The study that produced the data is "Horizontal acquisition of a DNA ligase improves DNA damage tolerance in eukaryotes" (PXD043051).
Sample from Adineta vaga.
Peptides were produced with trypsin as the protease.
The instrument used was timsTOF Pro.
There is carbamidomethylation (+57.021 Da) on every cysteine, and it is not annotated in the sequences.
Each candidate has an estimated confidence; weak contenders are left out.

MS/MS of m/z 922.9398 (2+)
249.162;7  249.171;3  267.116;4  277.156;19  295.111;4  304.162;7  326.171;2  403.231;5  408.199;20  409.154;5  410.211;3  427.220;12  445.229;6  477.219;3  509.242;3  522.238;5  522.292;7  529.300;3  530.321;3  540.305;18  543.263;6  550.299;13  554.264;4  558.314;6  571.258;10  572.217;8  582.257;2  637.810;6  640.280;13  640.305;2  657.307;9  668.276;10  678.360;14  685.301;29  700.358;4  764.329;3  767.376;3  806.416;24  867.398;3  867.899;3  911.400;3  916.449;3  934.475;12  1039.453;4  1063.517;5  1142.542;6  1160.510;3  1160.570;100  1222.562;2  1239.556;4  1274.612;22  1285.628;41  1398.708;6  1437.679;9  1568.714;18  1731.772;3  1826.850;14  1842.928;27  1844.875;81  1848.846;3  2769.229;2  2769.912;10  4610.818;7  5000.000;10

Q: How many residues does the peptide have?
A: Length: 14 residues.

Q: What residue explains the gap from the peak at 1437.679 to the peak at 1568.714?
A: Measured gap 131.035 versus residue mass 131.040: a match to methionine (M).

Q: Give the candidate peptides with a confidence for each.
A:
1. LYMYNPEQQQFVER: confident

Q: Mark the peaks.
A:
a2: 249.162
internal-YM-CO: 267.116
b2: 277.156
internal-YM: 295.111
y2: 304.162
y3: 403.231
b3: 408.199
internal-MYN: 409.154
a4: 543.263
y4: 550.299
b4: 571.258
internal-YMYN: 572.217
y10^2: 637.810
a5: 657.307
b5-NH3: 668.276
y5: 678.360
b5: 685.301
y6: 806.416
b7: 911.400
y7: 934.475
b8: 1039.453
y8: 1063.517
y9: 1160.570
y10: 1274.612
y11: 1437.679
y12: 1568.714
y13: 1731.772
precursor: 1844.875

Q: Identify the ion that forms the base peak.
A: The peak at m/z 1160.570 is the ion y9, which here means the last 9 residues (PEQQQFVER), charge 1+.

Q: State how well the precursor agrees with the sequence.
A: The expected m/z is 922.9354, making the error +4.7 ppm.

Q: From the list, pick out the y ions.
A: y2, y3, y4, y5, y6, y7, y8, y9, y10, y11, y12 and y13.